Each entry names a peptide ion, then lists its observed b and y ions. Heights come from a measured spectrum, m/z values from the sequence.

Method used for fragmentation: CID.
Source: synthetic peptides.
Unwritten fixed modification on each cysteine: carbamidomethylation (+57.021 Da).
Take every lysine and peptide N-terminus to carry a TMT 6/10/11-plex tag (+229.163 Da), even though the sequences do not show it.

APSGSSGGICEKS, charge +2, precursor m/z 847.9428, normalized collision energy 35
<pre>
{301.207, 300} b_1+,
{398.260, 20} b_2+,
{463.308, 220} y_2+,
{485.292, 40} b_3+,
{542.314, 40} b_4+,
{592.350, 90} y_3+,
{629.346, 80} b_5+,
{697.843, 490} y_12++,
{716.378, 80} b_6+,
{752.381, 350} y_4+,
{773.399, 50} b_7+,
{795.422, 649} b_12++,
{830.421, 110} b_8+,
{865.465, 70} y_5+,
{922.487, 120} y_6+,
{943.505, 130} b_9+,
{979.508, 230} y_7+,
{1066.540, 190} y_8+,
{1103.535, 60} b_10+,
{1153.572, 80} y_9+,
{1210.594, 120} y_10+,
{1232.578, 200} b_11+,
{1297.625, 70} y_11+,
{1394.678, 999} y_12+
</pre>

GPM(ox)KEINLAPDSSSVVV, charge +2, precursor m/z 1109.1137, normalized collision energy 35
<pre>
{679.399, 100} b_8++,
{714.918, 390} b_9++,
{789.399, 490} y_8+,
{820.958, 529} b_11++,
{860.436, 50} y_9+,
{864.474, 60} b_12++,
{888.538, 10} b_4+,
{907.990, 100} b_13++,
{951.506, 320} b_14++,
{973.520, 10} y_10+,
{1001.040, 669} b_15++,
{1017.580, 70} b_5+,
{1050.574, 999} b_16++,
{1130.664, 70} b_6+,
{1244.707, 60} b_7+,
{1329.690, 20} y_13+,
{1357.791, 210} b_8+,
{1428.828, 509} b_9+,
{1640.908, 10} b_11+
</pre>

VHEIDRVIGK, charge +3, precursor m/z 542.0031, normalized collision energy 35
<pre>
{188.642, 20} y_1++,
{298.174, 20} b_3++,
{329.239, 100} b_1+,
{354.716, 20} b_4++,
{376.276, 100} y_1+,
{401.279, 999} y_5++,
{412.229, 50} b_5++,
{433.297, 270} y_2+,
{458.793, 30} y_6++,
{466.298, 80} b_2+,
{490.280, 300} b_6++,
{515.335, 609} y_7++,
{546.381, 150} y_3+,
{579.856, 90} y_8++,
{595.340, 240} b_3+,
{596.356, 130} b_8++,
{624.867, 60} b_9++,
{645.450, 230} y_4+,
{648.385, 490} y_9++,
{708.424, 40} b_4+,
{801.551, 20} y_5+,
{823.451, 330} b_5+
</pre>

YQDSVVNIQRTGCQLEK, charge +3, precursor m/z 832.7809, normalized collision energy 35
<pre>
{376.276, 255} y_1+,
{393.234, 106} b_1+,
{505.318, 149} y_2+,
{521.292, 96} b_2+,
{610.835, 42} y_8++,
{618.402, 117} y_3+,
{636.319, 924} b_3+,
{674.864, 64} y_9++,
{716.891, 138} b_10++,
{723.351, 128} b_4+,
{731.406, 85} y_10++,
{746.461, 85} y_4+,
{767.415, 53} b_11++,
{788.427, 191} y_11++,
{795.925, 96} b_12++,
{822.419, 149} b_5+,
{837.962, 53} y_12++,
{875.941, 32} b_13++,
{887.496, 85} y_13++,
{906.492, 53} y_5+,
{921.488, 202} b_6+,
{931.012, 999} y_14++,
{939.970, 138} b_14++,
{963.513, 159} y_6+,
{988.525, 276} y_15++,
{996.512, 96} b_15++,
{1035.531, 159} b_7+,
{1052.555, 383} y_16++,
{1061.033, 213} b_16++,
{1064.561, 170} y_7+,
{1148.615, 128} b_8+,
{1220.662, 21} y_8+,
{1276.673, 53} b_9+,
{1348.720, 11} y_9+,
{1432.775, 11} b_10+,
{1575.847, 11} y_11+
</pre>

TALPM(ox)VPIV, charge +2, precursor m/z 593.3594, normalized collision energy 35
<pre>
{231.170, 20} y_2+,
{328.223, 609} y_3+,
{402.255, 10} b_2+,
{427.292, 50} y_4+,
{515.339, 190} b_3+,
{574.327, 10} y_5+,
{671.380, 130} y_6+,
{759.427, 50} b_5+,
{858.496, 999} b_6+
</pre>

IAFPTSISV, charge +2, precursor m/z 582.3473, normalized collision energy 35
<pre>
{205.118, 276} y_2+,
{318.202, 34} y_3+,
{343.254, 138} b_1+,
{405.234, 172} y_4+,
{414.291, 241} b_2+,
{506.282, 34} y_5+,
{561.360, 276} b_3+,
{603.335, 241} y_6+,
{750.403, 103} y_7+,
{759.460, 103} b_5+,
{846.492, 241} b_6+,
{959.576, 999} b_7+
</pre>

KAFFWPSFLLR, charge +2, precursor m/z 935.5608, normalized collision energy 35
<pre>
{401.287, 37} y_3+,
{548.355, 74} y_4+,
{569.844, 351} b_5++,
{587.428, 721} b_1+,
{618.371, 55} b_6++,
{635.388, 37} y_5+,
{658.465, 314} b_2+,
{661.887, 222} b_7++,
{732.440, 666} y_6+,
{735.421, 592} b_8++,
{791.963, 611} b_9++,
{805.534, 370} b_3+,
{848.505, 259} b_10++,
{918.520, 314} y_7+,
{952.602, 462} b_4+,
{1065.588, 351} y_8+,
{1138.681, 851} b_5+,
{1212.656, 500} y_9+,
{1283.693, 999} y_10+,
{1322.766, 74} b_7+,
{1469.835, 111} b_8+,
{1582.919, 185} b_9+,
{1696.003, 462} b_10+
</pre>